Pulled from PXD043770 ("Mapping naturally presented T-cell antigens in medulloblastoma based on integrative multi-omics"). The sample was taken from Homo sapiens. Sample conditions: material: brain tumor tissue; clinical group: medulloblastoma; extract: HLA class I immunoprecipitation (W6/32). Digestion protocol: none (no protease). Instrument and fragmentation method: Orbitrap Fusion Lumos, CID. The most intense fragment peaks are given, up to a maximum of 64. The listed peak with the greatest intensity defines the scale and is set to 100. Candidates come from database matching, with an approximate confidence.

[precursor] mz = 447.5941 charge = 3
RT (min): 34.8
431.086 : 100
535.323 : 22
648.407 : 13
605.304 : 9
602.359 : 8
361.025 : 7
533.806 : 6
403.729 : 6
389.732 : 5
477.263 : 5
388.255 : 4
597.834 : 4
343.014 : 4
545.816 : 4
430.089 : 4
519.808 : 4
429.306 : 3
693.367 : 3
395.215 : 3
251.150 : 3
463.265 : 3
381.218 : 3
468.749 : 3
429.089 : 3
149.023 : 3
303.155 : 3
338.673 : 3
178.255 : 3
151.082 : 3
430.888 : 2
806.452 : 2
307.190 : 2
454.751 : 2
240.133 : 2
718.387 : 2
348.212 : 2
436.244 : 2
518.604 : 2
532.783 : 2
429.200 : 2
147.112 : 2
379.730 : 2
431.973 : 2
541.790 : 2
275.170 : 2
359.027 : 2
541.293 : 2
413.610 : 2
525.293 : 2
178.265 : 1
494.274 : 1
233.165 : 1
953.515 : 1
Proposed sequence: HLKDAQIFIQK, low / HLKDAQLFIQK, low
Fragment matches (first sequence): 147.112 y1 | 275.170 y2 | 388.255 y3 | 535.323 y4 | 648.407 y5 | 545.816 y9++ | 602.359 y10++ | 251.150 b2 | 494.274 b4 | 693.367 b6 | 806.452 b7 | 403.729 b7++ | 953.515 b8 | 477.263 b8++ | 533.806 b9++ | 597.834 b10++ | 338.673 b6-NH3++ | 395.215 b7-NH3++ | 468.749 b8-NH3++ | 525.293 b9-NH3++